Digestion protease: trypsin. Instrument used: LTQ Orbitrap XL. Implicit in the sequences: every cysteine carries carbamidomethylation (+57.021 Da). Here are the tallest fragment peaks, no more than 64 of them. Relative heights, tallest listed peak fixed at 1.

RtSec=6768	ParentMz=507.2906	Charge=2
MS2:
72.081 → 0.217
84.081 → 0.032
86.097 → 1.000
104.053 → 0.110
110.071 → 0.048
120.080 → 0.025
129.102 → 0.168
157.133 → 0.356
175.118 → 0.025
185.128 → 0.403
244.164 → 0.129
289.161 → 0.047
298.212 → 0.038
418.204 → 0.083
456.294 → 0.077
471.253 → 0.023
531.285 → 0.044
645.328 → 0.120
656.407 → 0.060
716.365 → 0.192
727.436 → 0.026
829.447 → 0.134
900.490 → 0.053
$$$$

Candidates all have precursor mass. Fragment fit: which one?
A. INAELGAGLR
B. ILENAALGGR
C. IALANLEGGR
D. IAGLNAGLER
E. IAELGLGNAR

Candidate C. How many b and y ions match? 2 for A, 3 for B, 10 for C, 4 for D and 4 for E.

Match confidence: confident
What each peak is: imm(L/I) at 86.097 | a2 at 157.133 | y1 at 175.118 | b2 at 185.128 | y3 at 289.161 | b3 at 298.212 | y4 at 418.204 | y5 at 531.285 | y6 at 645.328 | y7 at 716.365 | y8 at 829.447 | y9 at 900.490